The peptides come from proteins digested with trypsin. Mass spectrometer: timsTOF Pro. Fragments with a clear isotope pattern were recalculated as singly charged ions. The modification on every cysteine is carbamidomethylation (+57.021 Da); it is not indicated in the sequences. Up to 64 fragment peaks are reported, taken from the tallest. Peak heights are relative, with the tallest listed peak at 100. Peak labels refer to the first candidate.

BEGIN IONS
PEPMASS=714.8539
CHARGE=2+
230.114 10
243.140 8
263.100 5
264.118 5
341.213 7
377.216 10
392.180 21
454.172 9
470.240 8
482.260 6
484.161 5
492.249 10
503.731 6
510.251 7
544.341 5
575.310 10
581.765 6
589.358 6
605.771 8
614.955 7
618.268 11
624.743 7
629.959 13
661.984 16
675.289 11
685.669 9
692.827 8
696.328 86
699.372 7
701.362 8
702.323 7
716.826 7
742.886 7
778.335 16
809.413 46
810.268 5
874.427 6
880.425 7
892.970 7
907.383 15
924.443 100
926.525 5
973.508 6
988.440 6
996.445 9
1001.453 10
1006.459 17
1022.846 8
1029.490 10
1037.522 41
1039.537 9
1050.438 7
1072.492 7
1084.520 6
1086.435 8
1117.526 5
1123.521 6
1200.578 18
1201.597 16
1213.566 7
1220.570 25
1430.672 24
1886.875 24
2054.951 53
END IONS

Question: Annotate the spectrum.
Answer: 377.22 [y3 +TTR], 696.33 [y6 +GFD], 809.41 [y7 +I], 924.44 [y8 +D], 1037.52 [y9 +L], 1200.58 [y10 +Y], 392.18 [b3 +VEY]

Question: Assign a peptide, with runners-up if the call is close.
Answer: VEYLDIGFDTTR
Certainty: 0.99

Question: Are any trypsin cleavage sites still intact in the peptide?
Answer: No missed cleavages.

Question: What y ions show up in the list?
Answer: y3, y6, y7, y8, y9 and y10.